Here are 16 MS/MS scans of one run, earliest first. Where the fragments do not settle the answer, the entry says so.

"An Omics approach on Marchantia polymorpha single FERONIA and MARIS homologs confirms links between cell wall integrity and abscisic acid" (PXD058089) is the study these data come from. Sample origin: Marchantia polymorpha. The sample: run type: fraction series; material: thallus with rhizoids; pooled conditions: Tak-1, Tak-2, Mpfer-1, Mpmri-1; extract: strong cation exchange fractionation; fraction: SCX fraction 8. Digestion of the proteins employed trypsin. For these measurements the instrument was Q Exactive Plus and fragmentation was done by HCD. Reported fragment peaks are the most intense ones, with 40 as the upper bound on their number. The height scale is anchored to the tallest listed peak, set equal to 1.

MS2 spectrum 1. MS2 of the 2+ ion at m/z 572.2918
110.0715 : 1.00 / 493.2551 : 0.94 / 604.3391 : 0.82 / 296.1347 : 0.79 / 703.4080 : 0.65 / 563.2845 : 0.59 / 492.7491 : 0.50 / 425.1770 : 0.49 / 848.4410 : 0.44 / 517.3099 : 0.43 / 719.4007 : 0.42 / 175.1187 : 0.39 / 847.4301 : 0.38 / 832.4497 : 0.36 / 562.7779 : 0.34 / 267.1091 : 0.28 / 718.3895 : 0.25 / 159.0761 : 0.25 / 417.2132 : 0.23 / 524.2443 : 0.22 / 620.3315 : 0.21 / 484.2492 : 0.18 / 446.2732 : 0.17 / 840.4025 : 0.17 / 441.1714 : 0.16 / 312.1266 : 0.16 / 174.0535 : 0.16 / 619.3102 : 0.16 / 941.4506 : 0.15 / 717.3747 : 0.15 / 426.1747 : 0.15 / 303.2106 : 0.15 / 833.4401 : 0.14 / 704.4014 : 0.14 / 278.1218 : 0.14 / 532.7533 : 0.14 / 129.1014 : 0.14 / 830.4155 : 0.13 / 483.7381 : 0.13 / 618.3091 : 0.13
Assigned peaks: 110.0715 imm(H), 159.0761 b2+, 175.1187 y1+, 312.1266 b3+, 441.1714 b4+, 446.2732 y4+, 484.2492 y9-H2O++, 493.2551 y9++, 517.3099 y5+, 563.2845 parent-H2O++, 604.3391 y6+, 703.4080 y7+, 832.4497 y8+
Potential peptides:
- TGH(+15.99)EVSAGTIR (very weak)

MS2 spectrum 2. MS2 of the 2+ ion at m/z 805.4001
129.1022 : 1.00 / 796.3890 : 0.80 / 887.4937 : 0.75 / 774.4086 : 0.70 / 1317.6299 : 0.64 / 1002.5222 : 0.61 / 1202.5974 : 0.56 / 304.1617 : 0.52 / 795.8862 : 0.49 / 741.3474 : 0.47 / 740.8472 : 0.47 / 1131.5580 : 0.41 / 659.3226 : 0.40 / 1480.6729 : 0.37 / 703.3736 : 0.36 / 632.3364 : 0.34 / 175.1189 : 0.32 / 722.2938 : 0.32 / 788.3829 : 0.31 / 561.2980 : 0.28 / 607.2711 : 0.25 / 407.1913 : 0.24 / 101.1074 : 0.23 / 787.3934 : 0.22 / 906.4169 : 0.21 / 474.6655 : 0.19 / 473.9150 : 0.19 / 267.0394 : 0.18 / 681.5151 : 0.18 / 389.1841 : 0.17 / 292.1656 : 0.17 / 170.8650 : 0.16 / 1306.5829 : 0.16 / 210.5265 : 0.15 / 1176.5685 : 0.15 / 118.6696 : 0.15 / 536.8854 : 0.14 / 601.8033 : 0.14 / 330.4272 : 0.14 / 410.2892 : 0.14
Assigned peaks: 101.1074 a1+, 175.1189 y1+, 292.1656 b2+, 304.1617 y2+, 389.1841 b3-H2O+, 407.1913 b3+, 561.2980 y4+, 601.8033 y11++, 607.2711 b5+, 632.3364 y5+, 659.3226 y12++, 703.3736 y6+, 722.2938 b6+, 740.8472 y13++, 741.3474 y13++ isotope, 774.4086 y7+, 795.8862 parent-H2O++, 796.3890 parent-NH3++, 887.4937 y8+, 906.4169 b8+, 1002.5222 y9+, 1131.5580 y10+, 1202.5974 y11+, 1317.6299 y12+, 1480.6729 y13+
Potential peptides:
- KYDAEDLAAAKEER with an M+1 precursor (very strong)

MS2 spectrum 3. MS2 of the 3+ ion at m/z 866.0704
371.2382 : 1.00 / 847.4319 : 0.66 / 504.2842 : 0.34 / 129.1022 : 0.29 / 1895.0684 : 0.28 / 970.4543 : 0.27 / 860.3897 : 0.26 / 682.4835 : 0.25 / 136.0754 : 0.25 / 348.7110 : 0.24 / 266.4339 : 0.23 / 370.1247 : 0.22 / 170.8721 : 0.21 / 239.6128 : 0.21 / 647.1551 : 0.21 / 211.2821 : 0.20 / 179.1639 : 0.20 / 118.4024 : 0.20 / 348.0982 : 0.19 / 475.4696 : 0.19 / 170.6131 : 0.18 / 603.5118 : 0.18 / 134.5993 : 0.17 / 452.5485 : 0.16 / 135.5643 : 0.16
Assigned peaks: 129.1022 y1-H2O+, 136.0754 imm(Y), 504.2842 y5+, 970.4543 y9+
Potential peptides:
- KPASSTDDEATTGYSIDSTYGSGRK with an M+2 precursor (weak)

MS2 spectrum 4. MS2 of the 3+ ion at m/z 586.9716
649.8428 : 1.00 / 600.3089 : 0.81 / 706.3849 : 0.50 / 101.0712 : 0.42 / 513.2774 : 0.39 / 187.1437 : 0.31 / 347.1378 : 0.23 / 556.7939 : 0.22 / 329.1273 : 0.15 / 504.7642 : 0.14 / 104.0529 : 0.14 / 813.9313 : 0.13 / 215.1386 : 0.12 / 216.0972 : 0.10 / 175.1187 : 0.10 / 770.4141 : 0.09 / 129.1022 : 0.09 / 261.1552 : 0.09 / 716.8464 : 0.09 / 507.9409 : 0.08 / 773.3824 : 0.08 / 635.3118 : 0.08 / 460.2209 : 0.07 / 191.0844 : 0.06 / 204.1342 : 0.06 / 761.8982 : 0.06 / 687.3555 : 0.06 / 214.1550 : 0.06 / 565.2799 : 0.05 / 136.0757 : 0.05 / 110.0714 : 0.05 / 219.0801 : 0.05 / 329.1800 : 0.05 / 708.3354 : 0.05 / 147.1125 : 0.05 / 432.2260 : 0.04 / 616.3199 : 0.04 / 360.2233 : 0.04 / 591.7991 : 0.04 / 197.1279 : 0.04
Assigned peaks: 101.0712 imm(Q), 104.0529 imm(M), 175.1187 y1+, 191.0844 a2+, 216.0972 internal-SQ, 219.0801 b2+, 329.1273 b3-H2O+, 329.1800 internal-SQI, 347.1378 b3+, 432.2260 a4+, 460.2209 b4+, 504.7642 y9-NH3++, 513.2774 y9++, 556.7939 y10++, 591.7991 y11-NH3++, 600.3089 y11++, 649.8428 y12++, 706.3849 y13++, 761.8982 y14-NH3++, 770.4141 y14++, 813.9313 y15++
Potential peptides:
- MSQIVSSPPNTGEVRR with an M+1 precursor (very strong)

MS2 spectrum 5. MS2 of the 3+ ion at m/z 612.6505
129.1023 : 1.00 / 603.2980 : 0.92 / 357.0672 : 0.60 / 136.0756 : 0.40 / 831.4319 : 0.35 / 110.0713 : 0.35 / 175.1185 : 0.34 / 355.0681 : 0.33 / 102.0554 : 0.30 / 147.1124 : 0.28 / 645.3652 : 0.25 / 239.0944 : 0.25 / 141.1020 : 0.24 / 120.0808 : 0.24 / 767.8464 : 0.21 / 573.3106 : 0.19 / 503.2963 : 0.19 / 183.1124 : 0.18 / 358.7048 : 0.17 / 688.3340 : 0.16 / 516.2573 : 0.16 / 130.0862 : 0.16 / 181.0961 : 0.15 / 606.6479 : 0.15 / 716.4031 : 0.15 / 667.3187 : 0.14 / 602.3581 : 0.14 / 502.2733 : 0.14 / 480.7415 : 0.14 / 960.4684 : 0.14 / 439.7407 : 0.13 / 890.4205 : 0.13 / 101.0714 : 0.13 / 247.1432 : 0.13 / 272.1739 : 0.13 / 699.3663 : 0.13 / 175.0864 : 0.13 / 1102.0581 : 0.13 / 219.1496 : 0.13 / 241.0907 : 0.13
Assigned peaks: 101.0714 imm(Q), 102.0554 imm(E), 129.1023 y1-H2O+, 130.0862 y1-NH3+, 147.1124 y1+, 358.7048 y6++, 480.7415 y8++, 503.2963 b4+, 516.2573 y9++, 602.3581 b5+, 645.3652 y5+, 716.4031 y6+, 831.4319 y7+, 960.4684 y8+
Potential peptides:
- KQFVVSDAEDADNLRK with an M+1 precursor (very strong)

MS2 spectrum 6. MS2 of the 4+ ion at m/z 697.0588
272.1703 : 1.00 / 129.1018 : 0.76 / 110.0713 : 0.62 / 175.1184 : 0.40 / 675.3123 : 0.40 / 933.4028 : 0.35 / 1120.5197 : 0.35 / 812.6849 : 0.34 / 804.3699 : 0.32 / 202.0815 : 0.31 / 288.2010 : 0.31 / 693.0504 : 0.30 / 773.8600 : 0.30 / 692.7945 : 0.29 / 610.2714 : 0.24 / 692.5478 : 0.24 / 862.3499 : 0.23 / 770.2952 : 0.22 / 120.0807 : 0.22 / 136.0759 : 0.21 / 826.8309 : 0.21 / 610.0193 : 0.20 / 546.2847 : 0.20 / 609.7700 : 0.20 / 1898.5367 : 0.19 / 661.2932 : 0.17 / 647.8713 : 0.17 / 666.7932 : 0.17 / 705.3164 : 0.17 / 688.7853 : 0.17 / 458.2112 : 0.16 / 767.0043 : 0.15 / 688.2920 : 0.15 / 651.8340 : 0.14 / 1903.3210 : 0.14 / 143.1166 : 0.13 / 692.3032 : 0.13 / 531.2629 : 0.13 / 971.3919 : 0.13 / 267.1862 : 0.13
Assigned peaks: 110.0713 imm(H), 120.0807 imm(F), 175.1184 y1+, 202.0815 b2+, 288.2010 y2+, 458.2112 y7-H2O++, 531.2629 y8++, 546.2847 y4+, 609.7700 y22++++, 610.0193 y22++++ isotope, 610.2714 y22++++ 2nd isotope, 651.8340 y11++, 692.3032 parent-H2O++++, 692.5478 parent-NH3++++, 692.7945 parent-NH3++++ isotope, 693.0504 parent-NH3++++ 2nd isotope, 705.3164 y19+++, 767.0043 y21+++, 770.2952 b15++, 773.8600 y13++, 804.3699 y6+, 812.6849 y22+++, 826.8309 b16++, 862.3499 b17++, 933.4028 y7+
Potential peptides:
- SNFHANGGSDNHDEGLAKEEEEELR with an M+1 precursor (very strong)

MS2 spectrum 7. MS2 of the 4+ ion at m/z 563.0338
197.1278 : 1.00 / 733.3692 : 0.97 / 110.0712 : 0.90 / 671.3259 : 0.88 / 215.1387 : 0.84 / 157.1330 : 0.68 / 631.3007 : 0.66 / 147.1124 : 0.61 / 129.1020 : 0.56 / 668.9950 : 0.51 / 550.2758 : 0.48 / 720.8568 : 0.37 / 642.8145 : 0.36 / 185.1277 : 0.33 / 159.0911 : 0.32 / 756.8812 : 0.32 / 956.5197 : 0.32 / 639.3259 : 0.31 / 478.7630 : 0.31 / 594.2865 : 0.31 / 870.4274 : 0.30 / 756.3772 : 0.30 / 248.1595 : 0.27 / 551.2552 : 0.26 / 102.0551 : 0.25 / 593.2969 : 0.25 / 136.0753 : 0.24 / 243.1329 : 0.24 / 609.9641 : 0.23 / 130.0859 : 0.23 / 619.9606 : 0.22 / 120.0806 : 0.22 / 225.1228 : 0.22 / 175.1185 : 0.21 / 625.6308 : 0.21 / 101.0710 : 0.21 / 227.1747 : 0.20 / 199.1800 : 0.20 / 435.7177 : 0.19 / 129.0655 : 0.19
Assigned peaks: 102.0551 a1+, 110.0712 imm(H), 129.1020 y1-H2O+, 130.0859 y1-NH3+, 147.1124 y1+, 199.1800 internal-LL-CO, 215.1387 a2+, 225.1228 b2-H2O+, 227.1747 internal-LL, 243.1329 b2+, 248.1595 y2+, 435.7177 y8++, 550.2758 y16+++, 594.2865 y11++, 609.9641 b17+++, 631.3007 y18+++, 639.3259 y13-CH4SO++, 642.8145 y12++, 668.9950 y19+++, 671.3259 y13++, 720.8568 y14++, 733.3692 y7+, 756.3772 y15++, 756.8812 y15++ isotope, 870.4274 y8+
Potential peptides:
- ELLNEHAVGPAM(+15.99)VHPSETATK with an M+2 precursor (very strong)

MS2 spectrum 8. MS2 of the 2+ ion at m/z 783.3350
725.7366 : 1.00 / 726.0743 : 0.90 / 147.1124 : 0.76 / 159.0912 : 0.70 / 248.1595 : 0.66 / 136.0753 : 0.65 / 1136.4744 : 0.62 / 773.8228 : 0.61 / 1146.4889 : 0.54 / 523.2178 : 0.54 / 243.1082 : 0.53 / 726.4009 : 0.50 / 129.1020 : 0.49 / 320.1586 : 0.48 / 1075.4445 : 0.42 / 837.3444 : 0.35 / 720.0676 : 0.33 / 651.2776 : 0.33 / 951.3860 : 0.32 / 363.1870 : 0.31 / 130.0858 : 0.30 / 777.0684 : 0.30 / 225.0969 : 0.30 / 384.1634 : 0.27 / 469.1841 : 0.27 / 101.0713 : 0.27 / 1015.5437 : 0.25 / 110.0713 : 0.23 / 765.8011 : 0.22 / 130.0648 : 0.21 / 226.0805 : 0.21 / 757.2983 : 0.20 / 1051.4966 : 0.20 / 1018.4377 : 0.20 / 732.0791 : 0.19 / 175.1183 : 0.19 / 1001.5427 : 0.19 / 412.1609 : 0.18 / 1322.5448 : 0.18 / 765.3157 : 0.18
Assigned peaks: 101.0713 a1+, 129.1020 y1-H2O+, 130.0858 y1-NH3+, 147.1124 y1+, 159.0912 imm(W), 225.0969 b2-H2O+, 226.0805 b2-NH3+, 243.1082 b2+, 248.1595 y2+, 363.1870 y3+, 412.1609 b3-NH3+, 469.1841 b4-NH3+, 523.2178 y4+, 651.2776 y5+, 773.8228 parent-H2O++, 837.3444 y6+, 951.3860 y7+, 1136.4744 y9+, 1322.5448 y10+
Potential peptides:
- QNWGQNWQC(+57.02)DTK with an M+1 precursor (very strong)

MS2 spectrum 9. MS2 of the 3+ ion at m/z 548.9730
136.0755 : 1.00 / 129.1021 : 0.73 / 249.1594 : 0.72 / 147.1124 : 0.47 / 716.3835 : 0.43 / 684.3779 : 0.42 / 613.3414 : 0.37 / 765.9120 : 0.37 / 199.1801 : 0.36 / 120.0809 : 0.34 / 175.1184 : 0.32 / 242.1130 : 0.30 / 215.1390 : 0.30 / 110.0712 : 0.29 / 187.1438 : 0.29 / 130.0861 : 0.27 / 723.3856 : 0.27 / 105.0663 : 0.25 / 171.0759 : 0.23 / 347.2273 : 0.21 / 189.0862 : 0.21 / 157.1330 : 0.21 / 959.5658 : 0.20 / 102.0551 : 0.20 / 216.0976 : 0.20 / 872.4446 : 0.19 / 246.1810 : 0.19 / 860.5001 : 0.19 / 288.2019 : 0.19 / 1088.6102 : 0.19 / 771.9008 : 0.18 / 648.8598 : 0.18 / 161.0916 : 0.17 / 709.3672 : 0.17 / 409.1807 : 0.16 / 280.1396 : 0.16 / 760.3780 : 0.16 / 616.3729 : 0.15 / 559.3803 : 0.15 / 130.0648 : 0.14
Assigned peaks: 102.0551 imm(E), 110.0712 imm(H), 129.1021 y1-H2O+, 130.0861 y1-NH3+, 136.0755 imm(Y), 147.1124 y1+, 187.1438 internal-IT-CO, 215.1390 internal-IT, 246.1810 y2+, 249.1594 a2+, 280.1396 internal-AAH, 347.2273 y3+, 409.1807 internal-AAHE, 559.3803 y5+, 613.3414 y11++, 648.8598 y12++, 684.3779 y13++, 765.9120 y14++, 860.5001 y8+, 959.5658 y9+, 1088.6102 y10+
Potential peptides:
- IYAAHEVSDVVITVK with an M+1 precursor (very strong)

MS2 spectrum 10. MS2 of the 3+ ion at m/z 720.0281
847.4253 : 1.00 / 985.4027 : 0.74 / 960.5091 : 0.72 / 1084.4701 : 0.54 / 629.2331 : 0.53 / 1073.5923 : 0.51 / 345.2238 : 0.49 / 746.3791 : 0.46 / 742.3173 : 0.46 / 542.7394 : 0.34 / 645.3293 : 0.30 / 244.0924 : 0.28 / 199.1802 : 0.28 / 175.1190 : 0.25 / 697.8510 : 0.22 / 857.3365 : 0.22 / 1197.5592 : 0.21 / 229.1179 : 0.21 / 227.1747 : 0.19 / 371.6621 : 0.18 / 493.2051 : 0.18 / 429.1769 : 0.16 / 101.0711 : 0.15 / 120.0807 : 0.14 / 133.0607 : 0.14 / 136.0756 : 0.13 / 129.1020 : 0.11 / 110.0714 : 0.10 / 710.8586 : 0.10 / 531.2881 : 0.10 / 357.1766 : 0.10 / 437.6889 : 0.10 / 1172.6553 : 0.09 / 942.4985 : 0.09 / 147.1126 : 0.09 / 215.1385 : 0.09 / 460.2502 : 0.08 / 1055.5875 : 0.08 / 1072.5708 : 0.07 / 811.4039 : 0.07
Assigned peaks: 101.0711 imm(Q), 110.0714 imm(H), 175.1190 y1+, 199.1802 internal-LL-CO, 215.1385 internal-LT, 227.1747 internal-LL, 229.1179 internal-ID, 244.0924 internal-DQ, 345.2238 y3+, 357.1766 internal-IDQ, 371.6621 b7++, 429.1769 b8++, 460.2502 y4+, 493.2051 b9++, 531.2881 y5+, 542.7394 b10++, 629.2331 b6+, 645.3293 y6+, 742.3173 b7+, 746.3791 y7+, 847.4253 y8+, 857.3365 b8+, 942.4985 y9-H2O+, 960.5091 y9+, 985.4027 b9+, 1055.5875 y10-H2O+, 1073.5923 y10+, 1084.4701 b10+, 1172.6553 y11+, 1197.5592 b11+
Potential peptides:
- HSESGMIDQVLLTTNADGLR with an M+1 precursor (very strong)

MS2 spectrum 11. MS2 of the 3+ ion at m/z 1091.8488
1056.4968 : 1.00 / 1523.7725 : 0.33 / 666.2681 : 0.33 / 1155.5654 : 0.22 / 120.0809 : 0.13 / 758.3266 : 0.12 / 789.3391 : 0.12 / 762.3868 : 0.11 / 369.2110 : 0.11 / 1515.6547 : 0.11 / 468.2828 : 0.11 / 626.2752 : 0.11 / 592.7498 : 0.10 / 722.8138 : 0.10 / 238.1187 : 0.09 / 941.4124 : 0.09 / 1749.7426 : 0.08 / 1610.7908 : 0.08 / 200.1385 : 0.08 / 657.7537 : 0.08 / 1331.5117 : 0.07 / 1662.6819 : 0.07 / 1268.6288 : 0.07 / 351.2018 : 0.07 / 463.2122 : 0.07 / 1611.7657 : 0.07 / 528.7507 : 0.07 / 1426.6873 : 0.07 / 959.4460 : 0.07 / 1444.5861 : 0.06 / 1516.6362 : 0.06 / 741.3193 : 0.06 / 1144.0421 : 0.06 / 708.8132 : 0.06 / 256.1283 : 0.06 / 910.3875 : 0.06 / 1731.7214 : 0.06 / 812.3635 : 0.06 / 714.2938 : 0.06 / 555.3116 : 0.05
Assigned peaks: 120.0809 imm(F), 200.1385 a2+, 238.1187 internal-PGT-H2O, 256.1283 internal-PGT, 369.2110 internal-PGTI, 463.2122 y4+, 468.2828 internal-PGTIV, 528.7507 y9++, 592.7498 b10++, 626.2752 y5+, 657.7537 b11-NH3++, 666.2681 b11++, 714.2938 b12-NH3++, 722.8138 b12++, 741.3193 b6+, 758.3266 b13++, 762.3868 y14++, 789.3391 y6+, 812.3635 b7+, 941.4124 b8+, 959.4460 y8+, 1056.4968 y9+, 1155.5654 y10+, 1331.5117 b11+, 1515.6547 b13+, 1523.7725 y14+, 1610.7908 y15+, 1731.7214 b15-H2O+, 1749.7426 b15+
Potential peptides:
- NIDNHFAENEM(+15.99)LAFSPGTIVPGIYYSNDK with an M+1 precursor (very strong)

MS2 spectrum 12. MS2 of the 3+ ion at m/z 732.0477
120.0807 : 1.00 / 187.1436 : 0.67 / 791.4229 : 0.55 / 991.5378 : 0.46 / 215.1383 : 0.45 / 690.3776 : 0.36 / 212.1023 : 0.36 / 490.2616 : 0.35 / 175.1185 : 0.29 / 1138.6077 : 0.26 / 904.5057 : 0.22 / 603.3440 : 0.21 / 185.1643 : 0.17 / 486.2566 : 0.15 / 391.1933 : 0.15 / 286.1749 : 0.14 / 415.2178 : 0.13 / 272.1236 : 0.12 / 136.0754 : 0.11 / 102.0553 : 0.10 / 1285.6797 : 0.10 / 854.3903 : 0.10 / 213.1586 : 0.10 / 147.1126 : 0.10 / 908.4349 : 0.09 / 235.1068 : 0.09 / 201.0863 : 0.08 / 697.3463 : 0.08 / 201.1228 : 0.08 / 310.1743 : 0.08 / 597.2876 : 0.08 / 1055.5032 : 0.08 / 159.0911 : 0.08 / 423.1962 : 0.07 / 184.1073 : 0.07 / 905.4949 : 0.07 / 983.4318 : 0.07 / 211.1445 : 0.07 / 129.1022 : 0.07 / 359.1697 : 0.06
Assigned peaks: 102.0553 imm(E), 120.0807 imm(F), 175.1185 y1+, 184.1073 internal-PN-CO, 185.1643 internal-IV-CO, 187.1436 a2+, 201.0863 internal-AE, 201.1228 internal-SL, 212.1023 internal-PN, 213.1586 internal-IV, 215.1383 b2+, 235.1068 internal-FS, 272.1236 internal-AEA, 286.1749 b3+, 359.1697 internal-PNF, 391.1933 y3+, 415.2178 b4+, 423.1962 internal-PNPN, 486.2566 b5+, 490.2616 y4+, 603.3440 y5+, 690.3776 y6+, 697.3463 b7+, 791.4229 y7+, 904.5057 y8+, 991.5378 y9+, 1055.5032 b10+, 1138.6077 y10+, 1285.6797 y11+
Potential peptides:
- TLAEAPNPNFFSLTSIVTDR with an M+1 precursor (very strong)

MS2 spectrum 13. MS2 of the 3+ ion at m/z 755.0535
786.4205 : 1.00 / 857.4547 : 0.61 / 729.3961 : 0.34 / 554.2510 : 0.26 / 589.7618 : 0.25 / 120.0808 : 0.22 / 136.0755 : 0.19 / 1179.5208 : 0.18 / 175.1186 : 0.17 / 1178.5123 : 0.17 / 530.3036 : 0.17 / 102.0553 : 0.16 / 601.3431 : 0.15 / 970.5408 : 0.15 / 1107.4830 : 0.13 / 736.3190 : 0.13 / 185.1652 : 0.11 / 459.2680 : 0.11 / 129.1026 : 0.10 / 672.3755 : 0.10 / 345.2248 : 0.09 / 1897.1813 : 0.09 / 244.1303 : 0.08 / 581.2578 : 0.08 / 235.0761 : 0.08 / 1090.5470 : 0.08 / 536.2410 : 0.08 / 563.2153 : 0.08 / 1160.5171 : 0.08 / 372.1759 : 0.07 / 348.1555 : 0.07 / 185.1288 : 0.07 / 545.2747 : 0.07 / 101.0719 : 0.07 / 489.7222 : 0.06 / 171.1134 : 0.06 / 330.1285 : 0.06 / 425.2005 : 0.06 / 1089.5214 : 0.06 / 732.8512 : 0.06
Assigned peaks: 102.0553 imm(E), 171.1134 internal-VA, 175.1186 y1+, 185.1288 internal-AL, 235.0761 b2+, 330.1285 internal-EEA, 345.2248 y3+, 372.1759 internal-ELE, 459.2680 y4+, 530.3036 y5+, 536.2410 b5+, 601.3431 y6+, 672.3755 y7+, 729.3961 y8+, 736.3190 b7+, 786.4205 y9+, 857.4547 y10+, 970.5408 y11+, 1107.4830 b10+, 1160.5171 b11-H2O+, 1178.5123 b11+, 1179.5208 b11+ isotope
Potential peptides:
- M(+15.99)STTVAELEEALLAGGAAANAVR with an M+2 precursor (very strong)

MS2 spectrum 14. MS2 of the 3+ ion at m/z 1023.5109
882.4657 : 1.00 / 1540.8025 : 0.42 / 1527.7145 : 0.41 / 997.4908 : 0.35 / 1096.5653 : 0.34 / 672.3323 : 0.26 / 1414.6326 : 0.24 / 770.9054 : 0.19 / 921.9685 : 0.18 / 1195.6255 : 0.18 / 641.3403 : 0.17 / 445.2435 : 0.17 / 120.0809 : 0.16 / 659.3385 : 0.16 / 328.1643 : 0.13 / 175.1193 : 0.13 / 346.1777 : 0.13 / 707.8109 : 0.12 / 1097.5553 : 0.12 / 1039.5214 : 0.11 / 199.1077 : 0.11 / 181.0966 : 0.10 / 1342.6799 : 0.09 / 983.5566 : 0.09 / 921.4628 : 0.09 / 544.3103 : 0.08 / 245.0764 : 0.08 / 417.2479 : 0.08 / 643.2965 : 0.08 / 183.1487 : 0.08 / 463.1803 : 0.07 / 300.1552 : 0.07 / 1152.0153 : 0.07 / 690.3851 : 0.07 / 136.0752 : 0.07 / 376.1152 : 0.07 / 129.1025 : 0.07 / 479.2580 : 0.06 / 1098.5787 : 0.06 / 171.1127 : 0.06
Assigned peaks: 120.0809 imm(F), 171.1127 internal-PT-CO, 175.1193 y1+, 181.0966 internal-PT-H2O, 199.1077 internal-PT, 245.0764 internal-DE, 328.1643 internal-PTF-H2O, 346.1777 internal-PTF, 376.1152 internal-MDE, 445.2435 internal-PTFV, 544.3103 internal-PTFVV, 641.3403 b6+, 643.2965 b12++, 659.3385 internal-PTFVVD, 672.3323 y6+, 707.8109 b13++, 770.9054 y14++, 882.4657 y8+, 997.4908 y9+, 1039.5214 b10+, 1096.5653 y10+, 1195.6255 y11+, 1414.6326 b13+, 1527.7145 b14+, 1540.8025 y14+
Potential peptides:
- VLHSGFPDSVMDEIPTFVVDPLPVGEDR with an M+1 precursor (strong)

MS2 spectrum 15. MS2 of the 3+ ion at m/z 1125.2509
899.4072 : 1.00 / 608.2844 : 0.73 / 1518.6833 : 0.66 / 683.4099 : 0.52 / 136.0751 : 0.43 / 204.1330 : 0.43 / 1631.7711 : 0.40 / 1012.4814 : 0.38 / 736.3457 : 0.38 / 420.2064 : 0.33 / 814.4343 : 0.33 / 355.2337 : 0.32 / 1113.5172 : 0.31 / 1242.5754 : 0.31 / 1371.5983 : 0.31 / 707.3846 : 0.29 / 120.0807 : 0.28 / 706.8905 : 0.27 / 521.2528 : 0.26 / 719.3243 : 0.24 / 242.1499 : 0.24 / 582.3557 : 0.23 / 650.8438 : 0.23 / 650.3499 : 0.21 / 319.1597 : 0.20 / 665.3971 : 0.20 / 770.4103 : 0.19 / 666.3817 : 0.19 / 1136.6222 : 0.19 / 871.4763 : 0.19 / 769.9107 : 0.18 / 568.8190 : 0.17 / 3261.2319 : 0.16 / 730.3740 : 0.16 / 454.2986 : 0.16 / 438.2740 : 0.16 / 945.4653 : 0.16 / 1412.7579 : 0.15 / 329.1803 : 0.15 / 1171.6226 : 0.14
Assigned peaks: 120.0807 imm(F), 136.0751 imm(Y), 204.1330 y2+, 242.1499 b2+, 319.1597 y3+, 329.1803 internal-VQT, 355.2337 b3+, 420.2064 y4+, 454.2986 b4+, 521.2528 y5+, 582.3557 b5+, 608.2844 y6+, 665.3971 b6-H2O+, 666.3817 b6-NH3+, 683.4099 b6+, 719.3243 y7-NH3+, 736.3457 y7+, 899.4072 y8+, 1012.4814 y9+, 1136.6222 b11+, 1242.5754 y11+, 1412.7579 b13+, 1518.6833 y13+, 1631.7711 y14+
Potential peptides:
- QLLVQTPGLGEYISGAILFEETLYQSTTDGK with an M+2 precursor (very strong)

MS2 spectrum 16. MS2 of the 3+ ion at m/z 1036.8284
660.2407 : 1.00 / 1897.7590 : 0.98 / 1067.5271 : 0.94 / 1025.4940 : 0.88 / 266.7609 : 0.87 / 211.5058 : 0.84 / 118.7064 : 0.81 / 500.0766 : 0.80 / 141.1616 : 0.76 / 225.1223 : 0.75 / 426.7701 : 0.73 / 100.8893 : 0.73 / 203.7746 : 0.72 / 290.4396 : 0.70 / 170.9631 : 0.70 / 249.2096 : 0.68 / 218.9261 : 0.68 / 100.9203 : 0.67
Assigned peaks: none
Potential peptides:
- SVPVTTTGC(+57.02)AQDFDSKAAVN(+0.98)TSGPAPEGSKK (very weak)
- SVPVTTTGC(+57.02)AQDFDSKAAVNTSGPAPEGSKK with an M+1 precursor (very weak)
- SVPVTTTGC(+57.02)AQ(+0.98)DFDSKAAVNTSGPAPEGSKK (very weak)